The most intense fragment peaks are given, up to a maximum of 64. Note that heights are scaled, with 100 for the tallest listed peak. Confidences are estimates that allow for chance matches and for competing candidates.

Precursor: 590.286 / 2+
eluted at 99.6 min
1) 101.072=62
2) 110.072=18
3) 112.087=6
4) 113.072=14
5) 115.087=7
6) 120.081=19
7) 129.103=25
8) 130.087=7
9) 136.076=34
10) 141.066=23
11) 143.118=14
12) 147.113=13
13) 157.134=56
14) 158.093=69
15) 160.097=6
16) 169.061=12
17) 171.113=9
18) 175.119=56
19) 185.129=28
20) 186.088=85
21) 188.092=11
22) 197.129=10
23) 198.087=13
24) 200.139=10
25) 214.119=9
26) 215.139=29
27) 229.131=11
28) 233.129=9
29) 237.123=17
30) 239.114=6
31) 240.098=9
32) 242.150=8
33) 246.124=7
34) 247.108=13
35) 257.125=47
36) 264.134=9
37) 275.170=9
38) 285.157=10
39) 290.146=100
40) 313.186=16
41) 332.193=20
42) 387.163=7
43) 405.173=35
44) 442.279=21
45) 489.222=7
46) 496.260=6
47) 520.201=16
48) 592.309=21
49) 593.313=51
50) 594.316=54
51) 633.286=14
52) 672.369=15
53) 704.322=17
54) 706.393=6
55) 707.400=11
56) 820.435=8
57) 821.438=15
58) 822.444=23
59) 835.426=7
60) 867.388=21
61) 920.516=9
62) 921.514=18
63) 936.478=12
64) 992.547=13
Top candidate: ALQYAIDN(deam)DR
Confidence in the match: 99%
Modifications: deamidation on N8
Elemental formula: C50H78N14O19
Theoretical neutral mass: 1178.5568 Da
Share of listed intensity explained: 41%
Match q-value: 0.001
Neutral mass: 1178.557 Da
Order not shown by the fragments: A1-L2
Peaks accounted for:
* 175.119 = y_1+
* 290.146 = y_2+
* 405.173 = y_3+
* 520.201 = y_4+
* 633.286 = y_5+
* 704.322 = y_6+
* 867.388 = y_7+
* 185.129 = b_2+
* 313.186 = b_3+
* 158.093 = y_1-NH3+
* 387.163 = y_3-H2O+
* 489.222 = y_8-H2O++
* 157.134 = a_2+
* 101.072 = Q immonium
* 112.087 = R-NH3 immonium
* 136.076 = Y immonium

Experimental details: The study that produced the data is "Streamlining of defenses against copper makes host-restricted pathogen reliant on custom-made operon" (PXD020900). The sample was sourced from Bordetella bronchiseptica. Recorded for this sample: material: cells; medium: Stainer-Scholte medium. Proteolysis was carried out with trypsin. The data come from Q Exactive.